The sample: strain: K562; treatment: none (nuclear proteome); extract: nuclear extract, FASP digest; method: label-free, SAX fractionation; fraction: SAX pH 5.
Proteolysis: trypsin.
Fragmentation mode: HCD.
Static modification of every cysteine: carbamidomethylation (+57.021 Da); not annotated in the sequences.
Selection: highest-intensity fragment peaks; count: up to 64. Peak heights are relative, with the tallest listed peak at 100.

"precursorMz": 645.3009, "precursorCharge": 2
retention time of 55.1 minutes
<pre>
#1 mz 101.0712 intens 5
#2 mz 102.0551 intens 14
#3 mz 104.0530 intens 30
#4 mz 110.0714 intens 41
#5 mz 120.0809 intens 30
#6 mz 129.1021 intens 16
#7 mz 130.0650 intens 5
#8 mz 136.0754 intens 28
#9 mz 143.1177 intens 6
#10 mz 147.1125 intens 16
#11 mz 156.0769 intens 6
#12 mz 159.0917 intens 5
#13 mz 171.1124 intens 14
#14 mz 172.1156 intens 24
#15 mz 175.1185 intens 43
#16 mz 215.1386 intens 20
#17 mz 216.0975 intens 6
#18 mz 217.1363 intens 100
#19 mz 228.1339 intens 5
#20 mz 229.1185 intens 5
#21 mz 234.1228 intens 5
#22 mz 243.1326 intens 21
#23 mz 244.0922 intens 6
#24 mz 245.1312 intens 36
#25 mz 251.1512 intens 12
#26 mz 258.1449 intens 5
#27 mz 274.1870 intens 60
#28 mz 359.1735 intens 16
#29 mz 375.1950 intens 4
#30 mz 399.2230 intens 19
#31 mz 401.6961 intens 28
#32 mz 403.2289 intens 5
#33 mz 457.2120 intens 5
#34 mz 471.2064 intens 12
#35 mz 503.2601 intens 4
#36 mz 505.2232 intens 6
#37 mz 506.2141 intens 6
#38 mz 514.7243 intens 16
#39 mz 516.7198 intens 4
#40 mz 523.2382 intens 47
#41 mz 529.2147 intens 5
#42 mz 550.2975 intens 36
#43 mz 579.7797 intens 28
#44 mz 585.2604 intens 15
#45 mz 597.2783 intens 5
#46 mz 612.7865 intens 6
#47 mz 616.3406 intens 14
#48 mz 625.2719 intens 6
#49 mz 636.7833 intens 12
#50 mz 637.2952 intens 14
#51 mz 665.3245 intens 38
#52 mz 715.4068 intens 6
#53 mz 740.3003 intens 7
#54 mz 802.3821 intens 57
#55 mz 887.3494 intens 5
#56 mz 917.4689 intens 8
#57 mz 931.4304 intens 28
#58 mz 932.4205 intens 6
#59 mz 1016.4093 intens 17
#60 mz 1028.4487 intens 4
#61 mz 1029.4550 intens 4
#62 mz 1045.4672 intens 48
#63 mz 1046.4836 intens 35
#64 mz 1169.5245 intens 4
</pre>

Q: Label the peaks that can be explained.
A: 175.1185: y1 +R, 274.1870: y2 +V, 403.2289: y3 +E, 550.2975: y4 +F, 665.3245: y5 +D, 802.3821: y6 +H, 401.6961: y6²⁺, 931.4304: y7 +E, 1045.4672: y8 +N, 523.2382: y8²⁺, 579.7797: y9²⁺ +L, 245.1312: b2 +ML, 359.1735: b3 +N, 625.2719: b5 +EH, 740.3003: b6 +D, 1016.4093: b8 +FE, 457.2120: y7-H2O²⁺, 1028.4487: y8-NH3, 514.7243: y8-NH3²⁺, 217.1363: a2, 597.2783: a5, 636.7833: parent-NH3²⁺, 216.0975: NE-CO internal, 228.1339: LN internal, 229.1185: EV internal, 244.0922: NE internal, 102.0551: imm(E), 104.0530: imm(M), 110.0714: imm(H), 120.0809: imm(F), 1029.4550: y8-NH3 iso1

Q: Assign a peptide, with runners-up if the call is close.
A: MLNEHDFEVR (confidence 99%)

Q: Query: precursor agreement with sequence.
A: Error +0.2 ppm vs. calculated m/z 645.3008.

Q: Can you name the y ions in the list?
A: y1, y2, y3, y4, y5, y6, y7, y8 and y9.